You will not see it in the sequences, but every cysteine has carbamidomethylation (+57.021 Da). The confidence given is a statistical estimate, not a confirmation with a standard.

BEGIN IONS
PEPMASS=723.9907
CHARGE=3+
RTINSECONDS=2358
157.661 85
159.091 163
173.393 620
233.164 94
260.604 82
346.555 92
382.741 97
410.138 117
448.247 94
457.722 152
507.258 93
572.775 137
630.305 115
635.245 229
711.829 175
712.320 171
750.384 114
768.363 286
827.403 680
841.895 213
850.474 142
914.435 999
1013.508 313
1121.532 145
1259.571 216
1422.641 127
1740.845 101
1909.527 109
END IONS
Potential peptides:
#1 ADDWFLYDMVSPTTQ[+0.9840]HSR	0.80
Ions assigned:
827.403	y7
914.435	y8
457.722	y8^2+
1013.508	y9
507.258	y9^2+
572.775	y10^2+
1259.571	y11
1422.641	y12
711.829	y12^2+
768.363	y13^2+
841.895	y14^2+
635.245	b5
410.138	int(YDM)
159.091	imm. W

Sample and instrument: Origin (species): Ferrimicrobium acidiphilum DSM 19497. The sample: run type: fraction series; strain: DSM 19497; material: cells; fraction: basic reverse phase fraction 10. The peptides come from proteins digested with trypsin. MS instrument: Orbitrap Fusion | fragmentation: HCD.